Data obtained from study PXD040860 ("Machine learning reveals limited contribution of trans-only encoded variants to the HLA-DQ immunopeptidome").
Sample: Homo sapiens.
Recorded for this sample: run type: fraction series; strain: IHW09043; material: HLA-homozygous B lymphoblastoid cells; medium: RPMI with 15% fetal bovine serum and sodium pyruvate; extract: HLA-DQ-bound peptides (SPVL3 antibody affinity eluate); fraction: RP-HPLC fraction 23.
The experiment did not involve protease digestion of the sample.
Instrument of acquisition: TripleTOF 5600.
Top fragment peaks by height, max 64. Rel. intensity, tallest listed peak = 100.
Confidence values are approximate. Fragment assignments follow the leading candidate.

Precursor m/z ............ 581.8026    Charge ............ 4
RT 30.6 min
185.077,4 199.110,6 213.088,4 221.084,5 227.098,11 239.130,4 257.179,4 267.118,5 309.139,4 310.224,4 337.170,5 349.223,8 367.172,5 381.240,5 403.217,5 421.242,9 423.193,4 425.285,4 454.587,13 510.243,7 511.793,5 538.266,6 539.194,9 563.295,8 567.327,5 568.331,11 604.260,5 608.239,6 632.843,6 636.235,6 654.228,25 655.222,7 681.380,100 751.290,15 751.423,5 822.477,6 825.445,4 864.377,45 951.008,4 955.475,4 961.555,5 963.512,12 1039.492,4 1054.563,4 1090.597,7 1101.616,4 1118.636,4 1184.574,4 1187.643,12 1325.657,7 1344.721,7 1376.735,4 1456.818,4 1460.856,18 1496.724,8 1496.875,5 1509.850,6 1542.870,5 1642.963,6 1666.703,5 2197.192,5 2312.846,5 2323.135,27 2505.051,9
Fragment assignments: 199.11 [PE-CO internal], 213.09 [b2+], 227.10 [PE internal], 454.59 [y11+++], 511.79 [y8++], 539.19 [b5+], 567.33 [PEIAR internal], 568.33 [y9++], 632.84 [y10++], 636.24 [b6-H2O+], 654.23 [b6+], 655.22 [b6+ isotope], 681.38 [y11++], 751.29 [b7+], 864.38 [b8+], 951.01 [y16++], 1118.64 [y9-NH3+], 1344.72 [y11-NH3+], 1460.86 [y12+]
Sequence: DPNPDDPLVPEIARIYKTDR
Confidence in the match: 0.99
Elemental formula: C102H162N28O34 | Intensity explained: 52% | Bonds covered: 10 of 19 | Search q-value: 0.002